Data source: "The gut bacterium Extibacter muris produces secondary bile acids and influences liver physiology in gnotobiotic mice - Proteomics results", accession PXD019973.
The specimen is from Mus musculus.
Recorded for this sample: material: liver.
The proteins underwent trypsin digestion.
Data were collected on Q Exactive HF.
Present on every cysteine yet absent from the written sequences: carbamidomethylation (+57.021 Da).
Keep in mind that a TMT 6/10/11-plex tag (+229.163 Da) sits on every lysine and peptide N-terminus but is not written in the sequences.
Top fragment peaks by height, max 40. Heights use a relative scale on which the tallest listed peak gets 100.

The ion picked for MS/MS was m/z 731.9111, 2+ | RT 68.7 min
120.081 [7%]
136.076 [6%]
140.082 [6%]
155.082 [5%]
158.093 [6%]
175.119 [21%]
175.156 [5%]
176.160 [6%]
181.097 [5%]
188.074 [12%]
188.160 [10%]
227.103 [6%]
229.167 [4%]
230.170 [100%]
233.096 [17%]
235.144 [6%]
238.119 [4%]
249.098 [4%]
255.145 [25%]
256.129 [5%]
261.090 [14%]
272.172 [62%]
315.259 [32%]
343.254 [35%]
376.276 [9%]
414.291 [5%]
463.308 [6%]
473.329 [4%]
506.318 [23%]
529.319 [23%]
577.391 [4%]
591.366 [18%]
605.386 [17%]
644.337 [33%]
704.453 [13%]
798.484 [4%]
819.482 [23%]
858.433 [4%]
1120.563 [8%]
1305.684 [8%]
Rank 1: IYVVDVGSEPR - 0.99
Mods: only the fixed ones; Molecular formula: C63[13C]4H108N15[15N]O20; Theoretical neutral mass: 1461.8030 Da; Explained intensity: 69%; Cleavages seen: 7 of 10; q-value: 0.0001
Fragment ions:
y1	175.12
y2	272.17
y6	644.34
y8	858.43
y10	1120.56
b1	343.25
b2	506.32
b3	605.39
b4	704.45
b5	819.48
y1-17	158.09
y2-17	255.15
a1	315.26
a3	577.39
internal EP	227.10
Y immonium	136.08
intact tag	230.17